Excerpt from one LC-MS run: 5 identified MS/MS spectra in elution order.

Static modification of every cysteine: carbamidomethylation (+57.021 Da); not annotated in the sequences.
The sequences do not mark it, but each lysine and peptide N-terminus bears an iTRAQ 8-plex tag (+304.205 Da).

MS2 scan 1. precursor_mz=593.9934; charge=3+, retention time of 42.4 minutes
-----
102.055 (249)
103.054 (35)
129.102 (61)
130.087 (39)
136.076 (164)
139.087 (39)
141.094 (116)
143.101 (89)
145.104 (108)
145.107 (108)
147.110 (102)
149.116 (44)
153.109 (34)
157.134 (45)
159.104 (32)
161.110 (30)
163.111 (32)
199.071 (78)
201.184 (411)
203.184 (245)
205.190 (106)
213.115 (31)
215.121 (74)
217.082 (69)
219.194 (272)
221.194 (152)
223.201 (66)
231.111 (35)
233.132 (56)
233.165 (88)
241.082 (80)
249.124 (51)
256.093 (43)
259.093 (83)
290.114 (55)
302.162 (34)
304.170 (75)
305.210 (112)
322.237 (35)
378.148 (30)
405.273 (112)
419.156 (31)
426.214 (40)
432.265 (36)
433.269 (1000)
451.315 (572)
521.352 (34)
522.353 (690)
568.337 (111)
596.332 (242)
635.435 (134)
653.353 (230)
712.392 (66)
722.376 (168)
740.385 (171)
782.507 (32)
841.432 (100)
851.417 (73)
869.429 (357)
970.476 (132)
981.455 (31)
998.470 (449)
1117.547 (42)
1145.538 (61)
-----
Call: QYGSEEFLAK [high]
Elemental formula: C67[13C]14H126N18[15N]2O24
Monoisotopic mass: 1778.9664 Da
Share of listed intensity explained: 65%
Peak identities: 451.315 [y1] | 522.353 [y2] | 635.435 [y3] | 782.507 [y4] | 433.269 [b1] | 596.332 [b2] | 653.353 [b3] | 740.385 [b4] | 869.429 [b5] | 998.470 [b6] | 1145.538 [b7] | 722.376 [b4-H2O] | 851.417 [b5-H2O] | 405.273 [a1] | 568.337 [a2] | 712.392 [a4] | 841.432 [a5] | 970.476 [a6] | 1117.547 [a7] | 199.071 [internal SE-H2O] | 217.082 [internal SE] | 241.082 [internal EE-H2O] | 259.093 [internal EE] | 102.055 [immonium E] | 136.076 [immonium Y] | 305.210 [cleaved tag]

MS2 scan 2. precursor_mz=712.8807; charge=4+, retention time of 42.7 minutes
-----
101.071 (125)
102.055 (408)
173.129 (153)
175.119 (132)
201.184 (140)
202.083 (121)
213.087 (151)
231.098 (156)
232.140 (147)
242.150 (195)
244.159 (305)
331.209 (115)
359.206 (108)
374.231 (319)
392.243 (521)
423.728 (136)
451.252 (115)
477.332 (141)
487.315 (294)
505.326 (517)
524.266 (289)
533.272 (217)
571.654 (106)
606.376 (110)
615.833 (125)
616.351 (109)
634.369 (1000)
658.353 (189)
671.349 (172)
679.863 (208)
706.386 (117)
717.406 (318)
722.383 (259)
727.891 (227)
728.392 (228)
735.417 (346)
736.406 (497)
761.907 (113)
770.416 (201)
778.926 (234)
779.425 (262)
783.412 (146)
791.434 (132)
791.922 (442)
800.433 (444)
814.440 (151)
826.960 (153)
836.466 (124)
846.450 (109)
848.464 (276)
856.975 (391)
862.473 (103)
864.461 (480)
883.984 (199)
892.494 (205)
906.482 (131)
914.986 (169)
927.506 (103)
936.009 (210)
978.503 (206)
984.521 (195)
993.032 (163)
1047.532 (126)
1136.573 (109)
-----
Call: SLETENSALQLQVTEREEVRGR [high]
Elemental formula: C111[13C]7H202N37[15N]O43
Monoisotopic mass: 2847.4993 Da
Share of listed intensity explained: 74%
Peak identities: 175.119 [y1] | 232.140 [y2] | 487.315 [y4] | 244.159 [y4(2+)] | 616.351 [y5] | 451.252 [y7(2+)] | 615.833 [y10(2+)] | 679.863 [y11(2+)] | 736.406 [y12(2+)] | 800.433 [y13(2+)] | 856.975 [y14(2+)] | 571.654 [y14(3+)] | 892.494 [y15(2+)] | 936.009 [y16(2+)] | 993.032 [y17(2+)] | 392.243 [b1] | 505.326 [b2] | 634.369 [b3] | 735.417 [b4] | 864.461 [b5] | 978.503 [b6] | 1136.573 [b8] | 671.349 [y11-NH3(2+)] | 727.891 [y12-NH3(2+)] | 791.434 [y13-H2O(2+)] | 791.922 [y13-NH3(2+)] | 848.464 [y14-NH3(2+)] | 883.984 [y15-NH3(2+)] | 927.506 [y16-NH3(2+)] | 984.521 [y17-NH3(2+)] | 717.406 [b4-H2O] | 846.450 [b5-H2O] | 1047.532 [b7-H2O] | 477.332 [a2] | 606.376 [a3] | 836.466 [a5] | 202.083 [internal NS] | 213.087 [internal ET-H2O] | 231.098 [internal ET] | 242.150 [internal LQ] | 101.071 [immonium Q] | 102.055 [immonium E] | 728.392 [y12-NH3(2+) iso1]

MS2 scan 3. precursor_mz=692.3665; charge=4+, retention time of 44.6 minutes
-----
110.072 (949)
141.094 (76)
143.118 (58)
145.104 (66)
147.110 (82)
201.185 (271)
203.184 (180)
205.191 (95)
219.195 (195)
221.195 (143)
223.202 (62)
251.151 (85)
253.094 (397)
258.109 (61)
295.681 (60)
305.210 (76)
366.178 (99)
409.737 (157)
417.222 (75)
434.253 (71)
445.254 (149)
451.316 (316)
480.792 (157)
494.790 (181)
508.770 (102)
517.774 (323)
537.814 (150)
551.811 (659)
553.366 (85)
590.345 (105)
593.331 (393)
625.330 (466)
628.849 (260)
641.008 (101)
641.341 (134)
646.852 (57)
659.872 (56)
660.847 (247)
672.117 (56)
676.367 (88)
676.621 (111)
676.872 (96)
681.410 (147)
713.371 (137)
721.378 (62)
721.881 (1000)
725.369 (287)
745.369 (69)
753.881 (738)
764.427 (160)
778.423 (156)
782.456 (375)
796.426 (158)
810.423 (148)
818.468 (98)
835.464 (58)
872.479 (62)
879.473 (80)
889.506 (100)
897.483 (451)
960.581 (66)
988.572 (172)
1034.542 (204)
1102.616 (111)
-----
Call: ERVEAVNM[Oxidation]AEGIIHDTETK [high]
Elemental formula: C103[13C]14H196N32[15N]2O40S
Monoisotopic mass: 2765.4479 Da
Share of listed intensity explained: 63%
Peak identities: 451.316 [y1] | 681.410 [y3] | 782.456 [y4] | 897.483 [y5] | 1034.542 [y6] | 517.774 [y6(2+)] | 434.253 [b1] | 295.681 [b2(2+)] | 818.468 [b4] | 409.737 [b4(2+)] | 889.506 [b5] | 445.254 [b5(2+)] | 988.572 [b6] | 494.790 [b6(2+)] | 1102.616 [b7] | 551.811 [b7(2+)] | 625.330 [b8(2+)] | 660.847 [b9(2+)] | 725.369 [b10(2+)] | 753.881 [b11(2+)] | 810.423 [b12(2+)] | 879.473 [y5-H2O] | 508.770 [y6-H2O(2+)] | 872.479 [b5-NH3] | 745.369 [b11-NH3(2+)] | 960.581 [a6] | 676.367 [prec-CH4SO(4+)] | 251.151 [internal IH] | 253.094 [internal HD] | 258.109 [internal AEG] | 366.178 [internal IHD] | 110.072 [immonium H] | 305.210 [cleaved tag] | 676.621 [prec-CH4SO(4+) iso1] | 676.872 [prec-CH4SO(4+) iso2]

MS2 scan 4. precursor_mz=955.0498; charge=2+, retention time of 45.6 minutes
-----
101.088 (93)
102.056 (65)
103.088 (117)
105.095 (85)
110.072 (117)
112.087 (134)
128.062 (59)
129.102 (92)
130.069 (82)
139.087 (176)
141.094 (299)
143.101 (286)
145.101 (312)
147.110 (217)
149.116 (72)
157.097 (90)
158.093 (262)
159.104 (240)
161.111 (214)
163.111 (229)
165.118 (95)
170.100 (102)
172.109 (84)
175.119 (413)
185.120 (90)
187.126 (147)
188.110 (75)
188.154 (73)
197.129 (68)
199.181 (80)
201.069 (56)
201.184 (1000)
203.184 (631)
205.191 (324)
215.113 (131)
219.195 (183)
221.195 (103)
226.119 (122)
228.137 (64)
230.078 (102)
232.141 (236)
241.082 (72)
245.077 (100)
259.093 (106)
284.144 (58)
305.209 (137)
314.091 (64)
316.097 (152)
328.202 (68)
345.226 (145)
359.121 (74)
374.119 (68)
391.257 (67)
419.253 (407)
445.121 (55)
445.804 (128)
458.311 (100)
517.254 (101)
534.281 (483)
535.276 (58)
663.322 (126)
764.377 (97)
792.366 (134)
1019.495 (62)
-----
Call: NDEELNKLLGR [high]
Elemental formula: C68[13C]14H141N23[15N]2O26
Monoisotopic mass: 1908.0890 Da
Share of listed intensity explained: 33%
Peak identities: 175.119 [y1] | 232.141 [y2] | 345.226 [y3] | 458.311 [y4] | 445.804 [y5(2+)] | 419.253 [b1] | 534.281 [b2] | 663.322 [b3] | 792.366 [b4] | 1019.495 [b6] | 158.093 [y1-NH3] | 215.113 [y2-NH3] | 328.202 [y3-NH3] | 517.254 [b2-NH3] | 391.257 [a1] | 764.377 [a4] | 374.119 [internal DEE] | 102.056 [immonium E] | 112.087 [immonium R-NH3] | 305.209 [cleaved tag] | 535.276 [b2 iso1]

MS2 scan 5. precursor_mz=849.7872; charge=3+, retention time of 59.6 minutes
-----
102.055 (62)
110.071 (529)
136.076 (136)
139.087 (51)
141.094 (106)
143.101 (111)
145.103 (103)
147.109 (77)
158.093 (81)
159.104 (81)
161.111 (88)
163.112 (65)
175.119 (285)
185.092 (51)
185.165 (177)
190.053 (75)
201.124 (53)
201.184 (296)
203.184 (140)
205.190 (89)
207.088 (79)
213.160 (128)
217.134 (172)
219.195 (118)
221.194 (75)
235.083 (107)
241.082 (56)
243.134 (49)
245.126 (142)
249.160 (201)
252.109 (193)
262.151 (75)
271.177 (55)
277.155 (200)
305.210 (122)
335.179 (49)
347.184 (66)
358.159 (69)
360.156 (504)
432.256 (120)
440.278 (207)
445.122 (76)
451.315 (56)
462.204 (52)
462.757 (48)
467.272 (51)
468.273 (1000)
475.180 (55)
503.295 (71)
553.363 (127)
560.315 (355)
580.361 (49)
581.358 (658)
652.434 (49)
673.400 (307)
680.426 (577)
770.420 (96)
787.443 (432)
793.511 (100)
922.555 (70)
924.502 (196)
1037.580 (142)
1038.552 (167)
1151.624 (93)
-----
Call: YIVIEDPFDLNHNLGAGLSR [high]
Elemental formula: C108[13C]7H179N30[15N]O34
Monoisotopic mass: 2546.3436 Da
Share of listed intensity explained: 73%
Peak identities: 175.119 [y1] | 262.151 [y2] | 432.256 [y4] | 503.295 [y5] | 560.315 [y6] | 673.400 [y7] | 787.443 [y8] | 924.502 [y9] | 462.757 [y9(2+)] | 1038.552 [y10] | 1151.624 [y11] | 468.273 [b1] | 581.358 [b2] | 680.426 [b3] | 793.511 [b4] | 922.555 [b5] | 1037.580 [b6] | 158.093 [y1-NH3] | 245.126 [y2-NH3] | 770.420 [y8-NH3] | 440.278 [a1] | 553.363 [a2] | 652.434 [a3] | 185.165 [internal IV-CO] | 201.124 [internal LS] | 213.160 [internal IV] | 243.134 [internal IE] | 252.109 [internal NH] | 358.159 [internal IED] | 360.156 [internal DPF] | 475.180 [internal DPFD] | 102.055 [immonium E] | 110.071 [immonium H] | 136.076 [immonium Y] | 305.210 [cleaved tag]

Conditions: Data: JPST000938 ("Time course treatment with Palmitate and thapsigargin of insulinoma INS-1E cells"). The sample was prepared from Rattus rattus. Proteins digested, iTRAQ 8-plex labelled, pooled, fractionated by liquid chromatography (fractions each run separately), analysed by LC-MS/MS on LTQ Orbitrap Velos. Sample conditions: material: INS-1E insulinoma cells; strain: INS-1E. The proteins were cleaved with trypsin. These are HCD spectra acquired on LTQ Orbitrap Velos.